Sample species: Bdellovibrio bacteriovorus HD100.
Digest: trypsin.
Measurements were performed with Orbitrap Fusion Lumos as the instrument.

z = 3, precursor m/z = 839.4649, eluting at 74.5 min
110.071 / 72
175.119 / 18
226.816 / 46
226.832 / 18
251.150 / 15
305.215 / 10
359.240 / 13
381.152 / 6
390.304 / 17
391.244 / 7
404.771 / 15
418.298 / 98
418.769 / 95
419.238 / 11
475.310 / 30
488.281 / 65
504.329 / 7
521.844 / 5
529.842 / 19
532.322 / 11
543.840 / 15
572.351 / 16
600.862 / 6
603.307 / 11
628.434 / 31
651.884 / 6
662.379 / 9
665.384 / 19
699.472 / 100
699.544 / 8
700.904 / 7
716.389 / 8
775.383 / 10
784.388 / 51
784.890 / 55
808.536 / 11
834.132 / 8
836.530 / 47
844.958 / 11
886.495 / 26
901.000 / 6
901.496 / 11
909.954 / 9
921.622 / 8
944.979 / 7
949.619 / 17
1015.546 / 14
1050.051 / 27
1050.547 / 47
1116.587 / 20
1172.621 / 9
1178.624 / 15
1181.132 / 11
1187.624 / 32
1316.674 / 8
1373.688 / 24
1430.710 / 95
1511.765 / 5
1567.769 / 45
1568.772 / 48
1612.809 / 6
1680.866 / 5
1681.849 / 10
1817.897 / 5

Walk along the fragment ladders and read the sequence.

In neutral form, the 3+ precursor at m/z 839.4649 has a mass of 2515.373 Da.

y series, read from the C-terminus, beginning at water plus a proton (19.018):
y1 175.119: +156.101 = R
y3 359.240: +184.121 = a gap, perhaps A + L/I
y4 488.281: +129.041 = E
y5 603.307: +115.026 = D
y6 716.389: +113.082 = L/I
y8 886.495: +170.106 = a gap, perhaps A + V, or G + L/I
y9 1015.546: +129.051 = E
y10 1116.587: +101.041 = T
y11 1187.624: +71.037 = A
y12 1316.674: +129.050 = E
y13 1373.688: +57.014 = G
y14 1430.710: +57.022 = G
y15 1567.769: +137.059 = H
y16 1680.866: +113.097 = L/I
From the end of the y ladder to the whole peptide (MH+): 835.51 = a gap (residues unknown)

We read the b series from the N-terminus, starting from a proton (1.007):
b1 418.298: +417.291 = L/I with the terminal +304.21
b3 628.434: +210.136 = a gap, perhaps L/I + P
b4 699.472: +71.038 = A
b5 836.530: +137.058 = H
b6 949.619: +113.089 = L/I

That gives (tmtpro)-L(210.136 Da)AHLHGGEATE(170.106 Da)LDE(184.121 Da)R; these steps do not settle the rest. Each L may be isoleucine.

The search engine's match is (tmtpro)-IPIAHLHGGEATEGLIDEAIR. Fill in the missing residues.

PI accounts for the 210.136 gap (calc. 210.137).
GL accounts for the 170.106 gap (calc. 170.106).
AI accounts for the 184.121 gap (calc. 184.121).
Calculated mass 2515.372 Da; observed 2515.373 Da.

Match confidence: very strong
Peak assignments:
imm(H)	110.071
y1	175.119
int. HL	251.150
whole tag	305.215
y3	359.240
int. HGGE	381.152
a1	390.304
b1	418.298
b5++	418.769
int. PIAH	419.238
b6++	475.310
y4	488.281
int. PIAHL	532.322
b7++	543.840
b8++	572.351
b9++	600.862
y5	603.307
b3	628.434
b10++	665.384
b4	699.472
b11++	700.904
y6	716.389
y15-H2O++	775.383
y15++	784.388
y15++ iso1	784.890
a5	808.536
b5	836.530
y8	886.495
b15++	901.000
b15++ iso1	901.496
a6	921.622
y18++	944.979
b6	949.619
y9	1015.546
y20++	1050.051
y20++ iso1	1050.547
y10	1116.587
y11	1187.624
y12	1316.674
y13	1373.688
y14	1430.710
y15	1567.769
y15 iso1	1568.772
y16	1680.866
y17	1817.897